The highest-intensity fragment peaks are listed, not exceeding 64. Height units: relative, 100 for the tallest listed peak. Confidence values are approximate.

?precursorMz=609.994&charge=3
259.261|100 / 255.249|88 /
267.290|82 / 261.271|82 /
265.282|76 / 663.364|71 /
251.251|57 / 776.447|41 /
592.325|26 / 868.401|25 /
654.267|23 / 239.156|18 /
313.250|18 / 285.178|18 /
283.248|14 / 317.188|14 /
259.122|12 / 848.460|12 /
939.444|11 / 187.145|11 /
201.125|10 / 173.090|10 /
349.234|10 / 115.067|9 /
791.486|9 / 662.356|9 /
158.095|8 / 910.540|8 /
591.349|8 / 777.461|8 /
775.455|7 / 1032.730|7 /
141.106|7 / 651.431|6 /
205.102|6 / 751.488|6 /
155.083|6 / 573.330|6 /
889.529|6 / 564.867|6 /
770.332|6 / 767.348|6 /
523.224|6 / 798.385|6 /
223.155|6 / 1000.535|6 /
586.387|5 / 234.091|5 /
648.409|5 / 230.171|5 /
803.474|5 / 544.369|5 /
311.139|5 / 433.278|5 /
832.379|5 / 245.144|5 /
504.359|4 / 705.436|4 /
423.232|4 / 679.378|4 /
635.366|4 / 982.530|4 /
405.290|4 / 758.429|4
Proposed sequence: [+304.2071]-ATDAILATLMSC[+57.0215]TR, near certain, 99%
Molecular formula: C70[13C]7H135N19[15N]2O25S2; Monoisotopic mass: 1826.9555 Da; Backbone bonds with an ion: 8 of 13; Peptide ends: one end was not made by the enzyme
Fragment ions: y1-NH3 = 158.095, y4 = 523.224, b3 = 592.325, a4 = 635.366, y5 = 654.267, b4 = 663.364, b5-H2O = 758.429, y6 = 767.348, b5 = 776.447, y7 = 868.401, b6 = 889.529, y8 = 939.444

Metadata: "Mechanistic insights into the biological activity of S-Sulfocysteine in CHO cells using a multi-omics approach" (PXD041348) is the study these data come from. Sampled organism(s): Cricetulus griseus. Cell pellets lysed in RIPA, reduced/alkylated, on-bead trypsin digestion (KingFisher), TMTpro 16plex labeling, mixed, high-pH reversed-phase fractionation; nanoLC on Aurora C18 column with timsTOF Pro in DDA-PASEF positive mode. Recorded for this sample: run type: fraction series; strain: CHO-K1 GS; material: cells; extract: tryptic peptides, high pH reversed-phase fraction; fraction: fraction 4. Enzymatic digestion was performed using trypsin. Mass spectrometer: timsTOF Pro.